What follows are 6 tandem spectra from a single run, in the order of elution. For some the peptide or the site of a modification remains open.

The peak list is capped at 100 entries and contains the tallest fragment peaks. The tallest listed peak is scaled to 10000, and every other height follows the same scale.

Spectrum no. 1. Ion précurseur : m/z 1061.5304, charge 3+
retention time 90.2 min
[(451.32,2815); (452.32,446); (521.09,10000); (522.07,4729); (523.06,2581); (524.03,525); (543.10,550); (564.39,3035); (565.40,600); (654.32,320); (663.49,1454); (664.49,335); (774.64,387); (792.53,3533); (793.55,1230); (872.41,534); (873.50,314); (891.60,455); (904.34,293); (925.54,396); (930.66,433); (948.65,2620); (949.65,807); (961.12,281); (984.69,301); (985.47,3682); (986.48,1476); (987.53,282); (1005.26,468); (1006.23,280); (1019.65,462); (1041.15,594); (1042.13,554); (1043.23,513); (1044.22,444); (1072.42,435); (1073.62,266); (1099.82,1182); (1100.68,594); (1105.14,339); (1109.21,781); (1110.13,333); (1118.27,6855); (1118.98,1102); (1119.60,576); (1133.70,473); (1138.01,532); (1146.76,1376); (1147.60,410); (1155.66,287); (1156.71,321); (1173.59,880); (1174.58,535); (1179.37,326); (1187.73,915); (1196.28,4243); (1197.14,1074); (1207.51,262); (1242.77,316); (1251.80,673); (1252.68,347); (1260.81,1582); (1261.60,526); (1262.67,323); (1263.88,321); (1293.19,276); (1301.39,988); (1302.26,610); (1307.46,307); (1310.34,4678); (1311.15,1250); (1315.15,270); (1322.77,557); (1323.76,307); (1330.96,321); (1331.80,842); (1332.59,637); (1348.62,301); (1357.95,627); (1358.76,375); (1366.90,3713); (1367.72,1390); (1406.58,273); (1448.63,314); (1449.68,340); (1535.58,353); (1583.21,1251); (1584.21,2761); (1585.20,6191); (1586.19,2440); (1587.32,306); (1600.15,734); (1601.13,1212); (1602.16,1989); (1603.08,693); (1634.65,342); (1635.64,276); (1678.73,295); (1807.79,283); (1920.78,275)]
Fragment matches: [(451.32, "y(1)"), (564.39, "y(2)"), (663.49, "y(3)"), (792.53, "y(4)"), (891.60, "y(5)"), (948.65, "y(6)"), (1019.65, "y(7)"), (1133.70, "y(8)"), (1099.82, "y(17)^2+"), (1322.77, "y(21)^2+"), (654.32, "b(3)"), (872.41, "b(5)"), (985.47, "b(6)"), (1173.59, "b(8)"), (1448.63, "b(10)"), (1678.73, "b(12)"), (1807.79, "b(13)"), (1920.78, "b(14)"), (961.12, "b(14)^2+"), (1118.27, "b(17)^2+"), (1146.76, "b(18)^2+"), (1196.28, "b(19)^2+"), (1260.81, "b(20)^2+"), (1310.34, "b(21)^2+"), (1366.90, "b(22)^2+"), (930.66, "y(6)-H2O"), (1155.66, "b(8)-H2O"), (1301.39, "b(21)-H2O^2+"), (452.32, "y(1) M+1"), (565.40, "y(2) M+1"), (664.49, "y(3) M+1"), (793.55, "y(4) M+1"), (949.65, "y(6) M+1"), (986.48, "b(6) M+1"), (1174.58, "b(8) M+1"), (1449.68, "b(10) M+1")]
Best match: [TMTpro]-SFDSMISTN[Deamidated]C[Carbamidomethyl]TEELENAGVEVLK[TMTpro], very likely

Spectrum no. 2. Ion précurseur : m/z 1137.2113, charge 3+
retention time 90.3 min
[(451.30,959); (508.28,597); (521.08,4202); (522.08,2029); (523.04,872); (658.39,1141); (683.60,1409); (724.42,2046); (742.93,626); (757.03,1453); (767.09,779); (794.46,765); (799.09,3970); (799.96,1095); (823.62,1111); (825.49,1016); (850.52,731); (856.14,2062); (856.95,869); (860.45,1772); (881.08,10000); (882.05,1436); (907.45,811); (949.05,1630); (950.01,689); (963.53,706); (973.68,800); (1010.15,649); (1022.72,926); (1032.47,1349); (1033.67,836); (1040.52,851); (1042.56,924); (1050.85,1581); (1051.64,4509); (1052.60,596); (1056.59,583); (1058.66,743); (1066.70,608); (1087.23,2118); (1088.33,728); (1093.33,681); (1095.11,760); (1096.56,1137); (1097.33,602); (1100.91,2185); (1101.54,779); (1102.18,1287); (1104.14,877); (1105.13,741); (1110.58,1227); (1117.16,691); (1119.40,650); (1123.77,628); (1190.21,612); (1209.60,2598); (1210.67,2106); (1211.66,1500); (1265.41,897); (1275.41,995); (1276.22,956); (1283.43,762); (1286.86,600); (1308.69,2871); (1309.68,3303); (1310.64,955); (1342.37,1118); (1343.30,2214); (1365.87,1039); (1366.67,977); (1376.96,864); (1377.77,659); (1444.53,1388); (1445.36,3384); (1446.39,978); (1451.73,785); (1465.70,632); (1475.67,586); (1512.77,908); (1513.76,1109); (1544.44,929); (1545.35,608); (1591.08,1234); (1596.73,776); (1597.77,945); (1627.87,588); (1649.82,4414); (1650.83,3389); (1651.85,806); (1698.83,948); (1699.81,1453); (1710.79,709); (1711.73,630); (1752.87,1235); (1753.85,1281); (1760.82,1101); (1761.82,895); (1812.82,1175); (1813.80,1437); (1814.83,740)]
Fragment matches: [(451.30, "y(1)"), (508.28, "y(2)"), (724.42, "y(4)"), (823.62, "y(5)"), (1040.52, "y(7)"), (521.08, "y(7)^2+"), (1283.43, "y(9)"), (1596.73, "y(12)"), (799.09, "y(12)^2+"), (1710.79, "y(13)"), (856.14, "y(13)^2+"), (949.05, "y(14)^2+"), (1022.72, "y(15)^2+"), (1050.85, "y(16)^2+"), (1100.91, "y(17)^2+"), (963.53, "b(6)"), (1110.58, "b(7)"), (1209.60, "b(8)"), (1308.69, "b(9)"), (1365.87, "b(10)"), (1512.77, "b(11)"), (1698.83, "b(12)"), (1812.82, "b(13)"), (1265.41, "b(19)^2+"), (1343.30, "b(21)^2+"), (1210.67, "b(8) M+1"), (1597.77, "y(12) M+1"), (1711.73, "y(13) M+1"), (1813.80, "b(13) M+1")]
Best match: [TMTpro]-AVEEDDFVVGFWNPSEENC[Carbamidomethyl]GVDTGK[TMTpro] as its M+1 isotope, very likely; [TMTpro]-AVEEDDFVVGFWN[Deamidated]PSEENC[Carbamidomethyl]GVDTGK[TMTpro], long shot

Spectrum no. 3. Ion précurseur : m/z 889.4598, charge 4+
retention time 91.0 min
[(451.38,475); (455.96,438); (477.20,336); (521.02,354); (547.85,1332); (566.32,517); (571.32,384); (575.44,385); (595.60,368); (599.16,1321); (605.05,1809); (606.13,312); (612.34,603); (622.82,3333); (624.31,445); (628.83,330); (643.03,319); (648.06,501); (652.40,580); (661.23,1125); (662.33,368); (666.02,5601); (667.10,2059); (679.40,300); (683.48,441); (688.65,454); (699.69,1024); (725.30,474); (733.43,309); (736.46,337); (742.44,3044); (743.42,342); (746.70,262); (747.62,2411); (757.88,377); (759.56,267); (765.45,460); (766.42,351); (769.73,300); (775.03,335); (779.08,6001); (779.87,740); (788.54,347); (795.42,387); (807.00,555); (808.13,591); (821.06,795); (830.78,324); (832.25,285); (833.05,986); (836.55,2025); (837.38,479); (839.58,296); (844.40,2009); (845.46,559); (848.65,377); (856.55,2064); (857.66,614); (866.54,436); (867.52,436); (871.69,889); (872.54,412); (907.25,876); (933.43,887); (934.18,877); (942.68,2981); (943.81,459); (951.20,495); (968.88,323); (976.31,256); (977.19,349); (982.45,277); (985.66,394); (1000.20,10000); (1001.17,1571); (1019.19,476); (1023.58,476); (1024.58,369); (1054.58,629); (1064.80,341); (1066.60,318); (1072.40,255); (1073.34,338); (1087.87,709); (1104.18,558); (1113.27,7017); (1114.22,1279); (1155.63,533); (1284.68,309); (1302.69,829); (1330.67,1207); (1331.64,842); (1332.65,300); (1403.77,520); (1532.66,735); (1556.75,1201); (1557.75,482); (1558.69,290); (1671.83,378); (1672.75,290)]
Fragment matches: [(652.40, "y(5)"), (765.45, "y(6)"), (1023.58, "y(8)"), (1330.67, "y(11)"), (666.02, "y(11)^2+"), (1556.75, "y(13)"), (779.08, "y(13)^2+"), (1671.83, "y(14)"), (836.55, "y(14)^2+"), (871.69, "y(15)^2+"), (866.54, "b(2)"), (747.62, "b(8)^2+"), (856.55, "b(10)^2+"), (907.25, "b(11)^2+"), (942.68, "b(12)^2+"), (1000.20, "b(13)^2+"), (1113.27, "b(15)^2+"), (1024.58, "y(8) M+1"), (1331.64, "y(11) M+1"), (1557.75, "y(13) M+1"), (1672.75, "y(14) M+1")]
Best match: [TMTpro]-K[TMTpro]EIEDAAQFATADPEPPLEELGYHIY, near certain

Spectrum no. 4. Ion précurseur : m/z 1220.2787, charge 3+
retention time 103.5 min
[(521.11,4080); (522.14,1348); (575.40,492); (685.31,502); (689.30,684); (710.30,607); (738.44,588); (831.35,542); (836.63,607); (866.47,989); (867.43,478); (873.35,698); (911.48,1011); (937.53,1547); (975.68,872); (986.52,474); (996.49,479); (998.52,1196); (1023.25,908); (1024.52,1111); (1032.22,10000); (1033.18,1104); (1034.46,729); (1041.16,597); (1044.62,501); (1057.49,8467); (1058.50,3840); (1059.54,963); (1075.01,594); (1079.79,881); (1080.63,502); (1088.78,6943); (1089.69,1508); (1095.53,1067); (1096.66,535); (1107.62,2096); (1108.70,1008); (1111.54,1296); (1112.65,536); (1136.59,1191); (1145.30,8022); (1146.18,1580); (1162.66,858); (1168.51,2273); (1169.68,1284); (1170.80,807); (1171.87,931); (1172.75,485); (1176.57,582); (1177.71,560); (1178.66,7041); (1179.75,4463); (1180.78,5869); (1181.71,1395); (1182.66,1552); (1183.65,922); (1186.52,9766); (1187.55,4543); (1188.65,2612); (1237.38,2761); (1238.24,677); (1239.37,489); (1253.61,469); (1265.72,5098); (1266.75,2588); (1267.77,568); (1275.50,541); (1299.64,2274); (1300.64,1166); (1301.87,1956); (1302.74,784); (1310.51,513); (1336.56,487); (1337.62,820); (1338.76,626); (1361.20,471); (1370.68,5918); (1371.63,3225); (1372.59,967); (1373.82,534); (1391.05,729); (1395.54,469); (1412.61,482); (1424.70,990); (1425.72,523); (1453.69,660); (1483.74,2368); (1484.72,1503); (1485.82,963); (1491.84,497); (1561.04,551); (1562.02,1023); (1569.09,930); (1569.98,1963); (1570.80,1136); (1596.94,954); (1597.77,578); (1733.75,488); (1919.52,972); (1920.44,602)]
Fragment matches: [(689.30, "y(5)"), (831.35, "y(7)"), (1057.49, "y(9)"), (1186.52, "y(10)"), (1299.64, "y(11)"), (1370.68, "y(12)"), (1483.74, "y(13)"), (1596.94, "y(14)"), (575.40, "b(3)"), (738.44, "b(4)"), (866.47, "b(5)"), (937.53, "b(6)"), (1107.62, "b(8)"), (1178.66, "b(9)"), (1265.72, "b(10)"), (1491.84, "b(12)"), (911.48, "b(15)^2+"), (975.68, "b(16)^2+"), (1032.22, "b(17)^2+"), (1088.78, "b(18)^2+"), (1145.30, "b(19)^2+"), (1180.78, "b(20)^2+"), (1237.38, "b(21)^2+"), (1301.87, "b(22)^2+"), (1168.51, "y(10)-H2O"), (1023.25, "b(17)-H2O^2+"), (1079.79, "b(18)-H2O^2+"), (1171.87, "b(20)-H2O^2+"), (867.43, "b(5) M+1"), (1058.50, "y(9) M+1"), (1108.70, "b(8) M+1"), (1169.68, "y(10)-H2O M+1"), (1179.75, "b(9) M+1"), (1187.55, "y(10) M+1"), (1266.75, "b(10) M+1"), (1300.64, "y(11) M+1"), (1371.63, "y(12) M+1"), (1484.72, "y(13) M+1"), (1597.77, "y(14) M+1")]
Best match: [TMTpro]-QAAYQAGLASPENSEQLIIALEPEAASIYC[Trioxidation]R, likely

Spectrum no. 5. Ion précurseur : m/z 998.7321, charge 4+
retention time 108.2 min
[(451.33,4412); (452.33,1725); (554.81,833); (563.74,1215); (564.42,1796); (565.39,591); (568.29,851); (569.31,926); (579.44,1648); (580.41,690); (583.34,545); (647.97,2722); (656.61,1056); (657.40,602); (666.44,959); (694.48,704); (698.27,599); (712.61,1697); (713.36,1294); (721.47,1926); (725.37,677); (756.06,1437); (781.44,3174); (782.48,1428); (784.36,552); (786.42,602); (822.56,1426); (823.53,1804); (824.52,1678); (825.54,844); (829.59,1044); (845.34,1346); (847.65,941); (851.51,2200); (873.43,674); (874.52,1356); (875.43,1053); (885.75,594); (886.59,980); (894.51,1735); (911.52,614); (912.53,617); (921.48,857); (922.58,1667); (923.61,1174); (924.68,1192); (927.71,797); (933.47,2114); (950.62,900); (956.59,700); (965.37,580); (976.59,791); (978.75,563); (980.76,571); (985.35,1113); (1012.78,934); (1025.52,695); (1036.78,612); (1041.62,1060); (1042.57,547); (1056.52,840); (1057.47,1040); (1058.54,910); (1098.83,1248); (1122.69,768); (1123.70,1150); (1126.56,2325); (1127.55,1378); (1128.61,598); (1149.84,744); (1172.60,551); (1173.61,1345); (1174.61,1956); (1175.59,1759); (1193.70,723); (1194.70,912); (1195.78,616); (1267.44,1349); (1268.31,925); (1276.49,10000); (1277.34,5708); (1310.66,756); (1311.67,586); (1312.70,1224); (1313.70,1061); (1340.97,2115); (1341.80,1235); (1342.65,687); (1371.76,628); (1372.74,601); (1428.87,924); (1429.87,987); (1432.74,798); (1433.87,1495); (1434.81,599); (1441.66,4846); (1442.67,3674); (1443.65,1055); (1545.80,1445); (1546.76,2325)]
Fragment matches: [(451.33, "y(1)"), (579.44, "y(2)"), (666.44, "y(3)"), (781.44, "y(4)"), (894.51, "y(5)"), (1041.62, "y(6)"), (847.65, "y(12)^2+"), (985.35, "y(14)^2+"), (1098.83, "y(16)^2+"), (1276.49, "y(19)^2+"), (1340.97, "y(20)^2+"), (1433.87, "y(21)^2+"), (725.37, "b(4)"), (911.52, "b(6)"), (1025.52, "b(7)"), (1126.56, "b(8)"), (1312.70, "b(9)"), (1441.66, "b(10)"), (1012.78, "b(15)^2+"), (1310.66, "b(20)-H2O^2+"), (452.33, "y(1) M+1"), (580.41, "y(2) M+1"), (782.48, "y(4) M+1"), (1042.57, "y(6) M+1"), (1127.55, "b(8) M+1"), (1313.70, "b(9) M+1"), (1442.67, "b(10) M+1")]
Best match: [TMTpro]-GFTDADNTWEPEENLDC[Carbamidomethyl]PELIEAFLN[Deamidated]SQK[TMTpro], very likely

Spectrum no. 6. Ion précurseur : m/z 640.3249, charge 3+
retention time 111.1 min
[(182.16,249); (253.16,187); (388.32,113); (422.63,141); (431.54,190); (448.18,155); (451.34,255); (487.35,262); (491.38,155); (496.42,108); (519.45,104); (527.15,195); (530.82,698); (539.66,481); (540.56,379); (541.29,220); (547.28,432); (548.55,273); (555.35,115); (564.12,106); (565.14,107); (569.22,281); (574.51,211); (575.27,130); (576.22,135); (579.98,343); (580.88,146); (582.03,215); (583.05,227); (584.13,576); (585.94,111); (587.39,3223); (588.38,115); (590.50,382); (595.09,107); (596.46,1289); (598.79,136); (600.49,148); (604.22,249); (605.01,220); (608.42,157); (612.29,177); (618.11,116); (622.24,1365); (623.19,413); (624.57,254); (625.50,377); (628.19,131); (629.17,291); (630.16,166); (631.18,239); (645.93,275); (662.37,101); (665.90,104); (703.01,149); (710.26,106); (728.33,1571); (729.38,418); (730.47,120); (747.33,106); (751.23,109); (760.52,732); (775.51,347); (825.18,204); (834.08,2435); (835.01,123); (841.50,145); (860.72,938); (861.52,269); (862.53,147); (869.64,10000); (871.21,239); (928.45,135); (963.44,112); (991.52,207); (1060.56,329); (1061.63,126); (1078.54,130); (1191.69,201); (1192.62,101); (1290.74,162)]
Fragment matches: [(182.16, "y(1)"), (629.17, "y(5)"), (728.33, "y(6)"), (547.28, "b(2)"), (775.51, "b(4)"), (991.52, "b(6)"), (1191.69, "b(8)"), (596.46, "b(8)^2+"), (645.93, "b(9)^2+"), (760.52, "b(11)^2+"), (834.08, "b(12)^2+"), (869.64, "b(13)^2+"), (1060.56, "b(7)-H2O"), (530.82, "b(7)-H2O^2+"), (587.39, "b(8)-H2O^2+"), (860.72, "b(13)-H2O^2+"), (729.38, "y(6) M+1"), (1061.63, "b(7)-H2O M+1"), (1192.62, "b(8) M+1")]
Best match: [TMTpro]-LEDLSESIVNDFAY, very likely

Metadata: Source species: Homo sapiens. Retina punches were lysed in SDS/TEAB by bead beating and sonication, then S-Trap trypsin digested and TMTpro 16-plex labelled. The mixture was split into 20 online high-pH fractions, then run on low-pH 140-min RP LC on an Orbitrap Eclipse with SPS-MS3. Sample details: material: retina (macular punch inferior to fovea); mixed in multiplex: post-mortem interval 12 h and 18 h, 7 donors; fraction: high pH fraction 22% acetonitrile. Enzymatic digestion was performed using trypsin. Instrument used: Orbitrap Eclipse. Fragmentation used: CID. Low-resolution MS/MS; allow 0.5 m/z on fragment masses.